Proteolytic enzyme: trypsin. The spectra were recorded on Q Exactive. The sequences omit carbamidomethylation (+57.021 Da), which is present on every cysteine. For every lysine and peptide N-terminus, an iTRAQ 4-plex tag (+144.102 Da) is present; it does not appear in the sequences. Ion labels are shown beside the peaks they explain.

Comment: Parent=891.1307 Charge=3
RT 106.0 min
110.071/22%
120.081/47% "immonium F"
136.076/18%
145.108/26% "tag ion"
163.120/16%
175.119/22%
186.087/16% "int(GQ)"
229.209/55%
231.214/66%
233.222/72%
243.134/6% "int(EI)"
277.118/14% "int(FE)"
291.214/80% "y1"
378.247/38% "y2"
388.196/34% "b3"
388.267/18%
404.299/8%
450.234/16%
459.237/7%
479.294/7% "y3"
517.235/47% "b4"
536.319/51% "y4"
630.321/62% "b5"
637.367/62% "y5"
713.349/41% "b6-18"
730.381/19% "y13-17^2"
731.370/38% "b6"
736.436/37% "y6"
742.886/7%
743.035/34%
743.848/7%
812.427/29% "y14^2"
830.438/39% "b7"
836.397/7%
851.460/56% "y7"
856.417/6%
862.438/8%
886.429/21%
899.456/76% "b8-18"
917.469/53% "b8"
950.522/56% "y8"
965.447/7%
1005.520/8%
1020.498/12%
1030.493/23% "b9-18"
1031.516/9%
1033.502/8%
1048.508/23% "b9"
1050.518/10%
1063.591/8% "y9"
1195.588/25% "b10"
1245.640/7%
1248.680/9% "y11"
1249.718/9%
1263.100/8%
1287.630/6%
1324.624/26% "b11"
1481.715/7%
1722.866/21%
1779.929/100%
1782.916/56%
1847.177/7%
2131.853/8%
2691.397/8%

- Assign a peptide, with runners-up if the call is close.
  AGDEITVSMFEVGQLVDVTGTSK (firm)

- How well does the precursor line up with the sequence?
  Referenced to the computed m/z of 891.1295, the error is +1.4 ppm.

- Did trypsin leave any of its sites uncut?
  None present.

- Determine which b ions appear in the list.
  b3, b4, b5, b6, b7, b8, b9, b10 and b11.

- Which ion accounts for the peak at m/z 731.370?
  For m/z 731.370, the assignment is b6: the first 6 residues (AGDEIT), charge 1+.